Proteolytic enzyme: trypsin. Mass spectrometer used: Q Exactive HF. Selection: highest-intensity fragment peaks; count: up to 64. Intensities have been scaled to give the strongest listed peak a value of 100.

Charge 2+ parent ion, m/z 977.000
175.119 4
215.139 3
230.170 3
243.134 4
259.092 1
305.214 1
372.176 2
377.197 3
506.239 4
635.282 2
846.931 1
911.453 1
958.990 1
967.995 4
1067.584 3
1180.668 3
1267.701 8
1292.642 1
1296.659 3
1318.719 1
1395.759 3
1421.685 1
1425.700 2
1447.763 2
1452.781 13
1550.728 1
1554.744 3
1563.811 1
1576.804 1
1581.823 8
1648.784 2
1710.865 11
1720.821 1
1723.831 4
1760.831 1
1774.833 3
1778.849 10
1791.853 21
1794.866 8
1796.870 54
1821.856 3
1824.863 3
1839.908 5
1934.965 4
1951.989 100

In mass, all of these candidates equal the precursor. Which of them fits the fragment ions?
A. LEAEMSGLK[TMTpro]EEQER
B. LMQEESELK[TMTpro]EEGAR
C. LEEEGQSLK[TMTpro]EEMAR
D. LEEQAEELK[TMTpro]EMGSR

Choose C, LEEEGQSLK[TMTpro]EEMAR.

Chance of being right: 0.99
Peak identities:
175.119,y1
377.197,y3
506.239,y4
635.282,y5
1067.584,y6
1180.668,y7
1267.701,y8
1395.759,y9
1452.781,y10
1581.823,y11
1710.865,y12
1839.908,y13
243.134,b2
372.176,b3
1318.719,b9
1447.763,b10
1576.804,b11
1563.811,y11-H2O
846.931,y12-H2O²⁺
911.453,y13-H2O²⁺
215.139,a2
967.995,precursor-H2O²⁺
305.214,intact tag